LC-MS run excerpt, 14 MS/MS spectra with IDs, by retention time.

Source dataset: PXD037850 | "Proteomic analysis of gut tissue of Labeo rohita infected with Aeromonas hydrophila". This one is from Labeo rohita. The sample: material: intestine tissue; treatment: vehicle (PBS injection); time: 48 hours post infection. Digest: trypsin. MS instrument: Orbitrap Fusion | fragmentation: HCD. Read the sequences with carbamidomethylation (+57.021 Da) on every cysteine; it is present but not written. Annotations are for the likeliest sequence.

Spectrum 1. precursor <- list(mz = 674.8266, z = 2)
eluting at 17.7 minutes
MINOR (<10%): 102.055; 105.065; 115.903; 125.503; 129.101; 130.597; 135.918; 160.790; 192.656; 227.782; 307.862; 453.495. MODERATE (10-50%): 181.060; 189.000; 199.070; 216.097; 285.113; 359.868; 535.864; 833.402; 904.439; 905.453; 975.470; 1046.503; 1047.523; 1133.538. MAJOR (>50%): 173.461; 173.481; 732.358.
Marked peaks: b2-NH3 at 199.070, b2 at 216.097, b3-H2O at 285.113, y8 at 732.358, y9 at 833.402, y10 at 904.439, y11 at 975.470, y12 at 1046.503, y13 at 1133.538
Peptide: SQSAAATPSSGSAAR
ID confidence: good, 90%
Mods: none; Molecular formula: C52H89N19O23; Bond coverage: 6 of 14; Observed mass: 1347.639 Da

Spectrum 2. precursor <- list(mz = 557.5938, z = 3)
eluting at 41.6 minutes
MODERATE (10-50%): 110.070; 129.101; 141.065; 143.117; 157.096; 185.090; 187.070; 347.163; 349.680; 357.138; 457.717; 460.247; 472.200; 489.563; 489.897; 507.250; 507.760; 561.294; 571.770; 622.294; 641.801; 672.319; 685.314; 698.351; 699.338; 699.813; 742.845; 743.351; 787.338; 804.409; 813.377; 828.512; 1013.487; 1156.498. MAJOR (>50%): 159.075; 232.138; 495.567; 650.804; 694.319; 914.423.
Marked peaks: imm H at 110.070, internal-PS-CO at 157.096, a2 at 159.075, internal-PS at 185.090, b2 at 187.070, y2 at 232.138, y3 at 347.163, y6^2+ at 349.680, y8^2+ at 457.717, y4 at 460.247, internal-PSGTE at 472.200, y14^3+ at 495.567, y9^2+ at 507.250, y5 at 561.294, y10^2+ at 571.770, y11^2+ at 622.294, y12-H2O^2+ at 641.801, y12^2+ at 650.804, y13-H2O^2+ at 685.314, y13^2+ at 694.319, y6 at 698.351, y14^2+ at 742.845, y14^2+ isotope at 743.351, y7 at 813.377, y8 at 914.423, y9 at 1013.487
Peptide: DAPSGTEVTDHTLDGR
ID confidence: firm, 99%
Mods: none; Molecular formula: C67H107N21O29; Bond coverage: 13 of 15; Observed mass: 1669.760 Da

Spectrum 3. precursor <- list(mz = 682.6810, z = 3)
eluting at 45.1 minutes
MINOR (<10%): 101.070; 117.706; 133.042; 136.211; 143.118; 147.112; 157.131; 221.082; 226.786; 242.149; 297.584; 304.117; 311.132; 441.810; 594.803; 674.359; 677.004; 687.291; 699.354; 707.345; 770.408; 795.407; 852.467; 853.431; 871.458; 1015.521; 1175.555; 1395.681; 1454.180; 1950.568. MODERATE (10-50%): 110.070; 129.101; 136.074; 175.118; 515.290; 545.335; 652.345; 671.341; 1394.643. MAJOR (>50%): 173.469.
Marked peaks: imm H at 110.070, imm C(cam) at 133.042, imm Y at 136.074, y1 at 175.118, y5 at 515.290, y6 at 652.345, b6 at 671.341, parent-NH3^3+ at 677.004, b7 at 770.408, y8 at 852.467, b8 at 871.458, y9 at 1015.521, y10 at 1175.555
Peptide: RLEGTNVTCYSLHPGSVR
ID confidence: good, 90%
Mods: only the fixed ones; Molecular formula: C86H140N28O28S; Bond coverage: 8 of 17; Observed mass: 2045.021 Da

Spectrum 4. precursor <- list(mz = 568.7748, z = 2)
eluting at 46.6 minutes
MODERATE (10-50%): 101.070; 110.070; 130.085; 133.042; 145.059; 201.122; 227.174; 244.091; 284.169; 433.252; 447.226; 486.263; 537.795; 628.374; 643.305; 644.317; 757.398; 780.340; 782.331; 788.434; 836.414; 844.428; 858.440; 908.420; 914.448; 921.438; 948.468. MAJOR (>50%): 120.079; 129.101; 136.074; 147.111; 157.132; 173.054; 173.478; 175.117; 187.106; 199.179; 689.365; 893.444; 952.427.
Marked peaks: imm H at 110.070, imm F at 120.079, y1-H2O at 129.101, y1-NH3 at 130.085, imm Y at 136.074, a2 at 145.059, y1 at 147.111, b2 at 173.054, b3 at 244.091, y2 at 284.169, y7^2+ at 447.226, y7 at 893.444
Peptide: DGAGFEYLHK
ID confidence: firm, 99%
Mods: none; Molecular formula: C52H73N13O16; Bond coverage: 4 of 9; Observed mass: 1135.535 Da

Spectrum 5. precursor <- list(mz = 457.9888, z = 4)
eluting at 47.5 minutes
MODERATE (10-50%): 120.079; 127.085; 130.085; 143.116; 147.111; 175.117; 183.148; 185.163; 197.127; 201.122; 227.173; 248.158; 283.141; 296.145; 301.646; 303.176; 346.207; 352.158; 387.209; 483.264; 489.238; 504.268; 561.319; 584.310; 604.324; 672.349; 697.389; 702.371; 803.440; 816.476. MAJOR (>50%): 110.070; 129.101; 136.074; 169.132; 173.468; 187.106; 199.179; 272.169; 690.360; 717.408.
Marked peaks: imm H at 110.070, imm F at 120.079, y1-H2O at 129.101, y1-NH3 at 130.085, imm Y at 136.074, y1 at 147.111, a2 at 187.106, y3 at 346.207, b3 at 352.158, y4 at 483.264, y8^2+ at 504.268, y5 at 584.310, y6 at 697.389
Peptide: DVHLDKNYFLTHAQK
ID confidence: firm, 99%
Mods: none; Molecular formula: C83H125N23O24; Bond coverage: 7 of 14; Observed mass: 1827.926 Da

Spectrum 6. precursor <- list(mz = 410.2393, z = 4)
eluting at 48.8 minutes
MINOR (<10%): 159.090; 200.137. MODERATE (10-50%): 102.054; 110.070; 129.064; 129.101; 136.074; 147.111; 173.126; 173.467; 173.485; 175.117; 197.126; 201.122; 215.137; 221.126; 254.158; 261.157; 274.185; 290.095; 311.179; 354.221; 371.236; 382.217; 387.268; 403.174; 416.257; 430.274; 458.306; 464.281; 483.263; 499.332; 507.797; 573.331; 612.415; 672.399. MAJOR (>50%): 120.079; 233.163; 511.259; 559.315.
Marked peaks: imm E at 102.054, y1 at 175.117, b2 at 254.158, y2 at 274.185, internal-SSD at 290.095, b3 at 311.179, a4 at 354.221, y3 at 371.236, b4 at 382.217, y8^2+ at 464.281, a5 at 483.263, y4 at 499.332, y9^2+ at 507.797, b5 at 511.259, y5 at 612.415
Peptide: RPGAEISSDLLKPVR
ID confidence: firm, 99%
Mods: none; Molecular formula: C71H124N22O22; Bond coverage: 11 of 14; Observed mass: 1636.928 Da

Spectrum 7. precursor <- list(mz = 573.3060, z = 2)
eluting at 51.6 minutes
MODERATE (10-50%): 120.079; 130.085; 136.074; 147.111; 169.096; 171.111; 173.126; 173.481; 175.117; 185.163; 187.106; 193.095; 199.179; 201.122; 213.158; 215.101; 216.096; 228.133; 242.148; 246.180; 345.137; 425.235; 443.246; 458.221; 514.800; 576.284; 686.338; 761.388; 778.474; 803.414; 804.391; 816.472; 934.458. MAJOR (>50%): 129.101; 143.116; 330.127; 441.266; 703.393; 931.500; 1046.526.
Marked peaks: y1-H2O at 129.101, y1-NH3 at 130.085, y1 at 147.111, a2 at 187.106, b2 at 215.101, y2 at 246.180, b3 at 330.127, internal-SQE at 345.137, internal-ISQE at 458.221, y6 at 703.393, y7 at 816.472, y8 at 931.500, y9 at 1046.526
Peptide: VDDISQEIVK
ID confidence: firm, 99%
Mods: none; Molecular formula: C49H84N12O19; Bond coverage: 6 of 9; Observed mass: 1144.597 Da

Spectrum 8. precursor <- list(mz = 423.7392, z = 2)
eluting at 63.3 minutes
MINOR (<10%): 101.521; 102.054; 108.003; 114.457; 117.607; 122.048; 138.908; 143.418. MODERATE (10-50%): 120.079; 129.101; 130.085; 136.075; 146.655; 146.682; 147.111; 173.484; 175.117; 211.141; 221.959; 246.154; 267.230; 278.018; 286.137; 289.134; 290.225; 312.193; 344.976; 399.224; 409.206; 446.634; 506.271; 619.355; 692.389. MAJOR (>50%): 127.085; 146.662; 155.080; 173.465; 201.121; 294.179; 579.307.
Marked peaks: imm F at 120.079, a2 at 127.085, y1-H2O at 129.101, y1-NH3 at 130.085, y1 at 147.111, b2 at 155.080, internal-PL at 211.141, internal-GID at 286.137, y2 at 294.179, y3 at 409.206, y5 at 579.307, y6 at 692.389
Peptide: GPLGIDFK
ID confidence: firm, 98%
Mods: none; Molecular formula: C40H63N9O11; Bond coverage: 5 of 7; Observed mass: 845.464 Da

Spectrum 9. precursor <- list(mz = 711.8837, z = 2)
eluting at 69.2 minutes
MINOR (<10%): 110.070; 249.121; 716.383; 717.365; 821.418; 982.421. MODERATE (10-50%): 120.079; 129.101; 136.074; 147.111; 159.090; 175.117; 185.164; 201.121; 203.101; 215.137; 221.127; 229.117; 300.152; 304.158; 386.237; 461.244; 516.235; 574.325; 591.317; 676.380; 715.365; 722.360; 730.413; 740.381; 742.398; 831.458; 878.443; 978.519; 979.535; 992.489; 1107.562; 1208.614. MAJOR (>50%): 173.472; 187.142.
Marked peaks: imm F at 120.079, y1 at 175.117, a2 at 187.142, b2 at 215.137, y4 at 461.244, y5 at 574.325, y7 at 730.413, y8 at 831.458, y9 at 978.519, y10 at 1107.562, y11 at 1208.614
Peptide: TLTEFTGVITQGR
ID confidence: firm, 99%
Mods: none; Molecular formula: C62H103N17O21; Bond coverage: 8 of 12; Observed mass: 1421.753 Da

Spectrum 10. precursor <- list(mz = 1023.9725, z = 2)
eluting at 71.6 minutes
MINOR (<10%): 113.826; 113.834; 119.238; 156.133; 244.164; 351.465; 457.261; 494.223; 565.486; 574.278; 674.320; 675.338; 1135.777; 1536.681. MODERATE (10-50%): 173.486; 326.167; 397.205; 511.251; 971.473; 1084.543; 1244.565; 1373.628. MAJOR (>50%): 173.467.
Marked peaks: y2 at 244.164, b3 at 326.167, b4 at 397.205, b5-NH3 at 494.223, b5 at 511.251, y5 at 574.278, b6 at 674.320, y9 at 971.473, y10 at 1084.543, y11 at 1244.565, y12 at 1373.628, y13 at 1536.681
Peptide: DPLANYECLPSNVTDNPK
ID confidence: good, 90%
Mods: only the fixed ones; Molecular formula: C87H135N23O32S; Bond coverage: 9 of 17; Observed mass: 2045.930 Da

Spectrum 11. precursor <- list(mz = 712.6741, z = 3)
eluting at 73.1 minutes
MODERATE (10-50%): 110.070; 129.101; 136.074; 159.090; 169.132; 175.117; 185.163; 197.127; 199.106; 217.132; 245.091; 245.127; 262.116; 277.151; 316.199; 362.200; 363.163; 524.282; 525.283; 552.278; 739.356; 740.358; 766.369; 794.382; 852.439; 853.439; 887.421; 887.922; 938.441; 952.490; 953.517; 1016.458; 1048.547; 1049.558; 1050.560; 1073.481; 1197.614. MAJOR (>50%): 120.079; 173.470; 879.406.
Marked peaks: imm H at 110.070, imm F at 120.079, imm W at 159.090, y1 at 175.117, b2-NH3 at 245.091, b2 at 262.116, b3 at 363.163, y16^2+ at 794.382, y8 at 879.406, y17^2+ at 887.421, y17^2+ isotope at 887.922, y9 at 1016.458, y10 at 1073.481
Peptide: FNTWGGSLSLGHPFAATGCR
ID confidence: good, 90%
Mods: only the fixed ones; Molecular formula: C95H138N28O27S; Bond coverage: 7 of 19; Observed mass: 2135.000 Da

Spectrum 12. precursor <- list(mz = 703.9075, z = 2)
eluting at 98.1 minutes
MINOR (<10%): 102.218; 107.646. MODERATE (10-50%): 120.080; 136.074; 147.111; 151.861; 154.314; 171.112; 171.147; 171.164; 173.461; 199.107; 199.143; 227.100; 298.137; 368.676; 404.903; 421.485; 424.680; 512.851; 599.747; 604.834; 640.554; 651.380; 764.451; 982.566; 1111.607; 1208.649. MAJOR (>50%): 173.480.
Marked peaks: imm F at 120.080, y1 at 147.111, a2 at 171.147, b2 at 199.143, internal-PEA at 298.137, y10^2+ at 604.834, y5 at 651.380, y8 at 982.566, y9 at 1111.607, y10 at 1208.649
Peptide: VVPEAFLPFFIK
ID confidence: good, 90%
Mods: none; Molecular formula: C73H107N13O15; Bond coverage: 5 of 11; Observed mass: 1405.800 Da

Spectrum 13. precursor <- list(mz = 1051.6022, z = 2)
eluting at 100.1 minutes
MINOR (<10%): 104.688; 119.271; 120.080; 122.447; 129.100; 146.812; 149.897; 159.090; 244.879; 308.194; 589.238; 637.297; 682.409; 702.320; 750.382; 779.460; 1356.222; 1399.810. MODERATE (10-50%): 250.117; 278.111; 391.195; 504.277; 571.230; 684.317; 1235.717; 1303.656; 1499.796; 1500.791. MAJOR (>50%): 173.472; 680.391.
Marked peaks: imm F at 120.080, y1-H2O at 129.100, a2 at 250.117, b2 at 278.111, internal-PPL at 308.194, b3 at 391.195, b4 at 504.277, y6 at 680.391, y7 at 779.460
Peptide: NYLLVTYPFLVVPPLPEK
ID confidence: good, 90%
Mods: none; Molecular formula: C105H160N20O25; Bond coverage: 5 of 17; Observed mass: 2101.190 Da

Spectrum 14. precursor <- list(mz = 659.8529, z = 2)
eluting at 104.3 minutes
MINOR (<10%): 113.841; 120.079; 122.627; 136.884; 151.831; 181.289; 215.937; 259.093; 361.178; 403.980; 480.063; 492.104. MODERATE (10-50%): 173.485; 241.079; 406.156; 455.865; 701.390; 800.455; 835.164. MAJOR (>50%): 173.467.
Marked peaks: imm F at 120.079, b2-H2O at 241.079, b2 at 259.093, y3 at 361.178, b3 at 406.156, y6 at 701.390, y7 at 800.455
Peptide: [Acetyl]-SEFLVNLLGER
ID confidence: firm, 99%
Mods: acetylation on the N-terminus; Molecular formula: C59H95N15O19; Bond coverage: 5 of 10; Observed mass: 1317.691 Da